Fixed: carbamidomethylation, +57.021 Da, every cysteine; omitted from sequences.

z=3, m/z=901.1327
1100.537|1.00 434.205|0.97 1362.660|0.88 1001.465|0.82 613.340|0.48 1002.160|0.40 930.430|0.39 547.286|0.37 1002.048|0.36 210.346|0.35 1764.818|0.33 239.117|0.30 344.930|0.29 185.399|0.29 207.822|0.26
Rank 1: [Gln->pyro-Glu]-QVGPSIVSTLFNIYVVASDDHISTR 0.60
Precursor neutral mass: 2700.376 Da
Fragment matches: {"b5-H2O": 434.205, "b6-H2O": 547.286, "y5": 613.340, "y8": 930.430, "y9": 1001.465, "y10": 1100.537, "y12": 1362.660}

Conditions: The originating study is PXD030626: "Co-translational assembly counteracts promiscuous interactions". Origin (species): Saccharomyces cerevisiae. Recorded for this sample: material: affinity pull-down eluate. Protease: trypsin. Instrument | Orbitrap Fusion Lumos. Where isotope peaks gave a fragment's charge, it was converted to its singly charged m/z.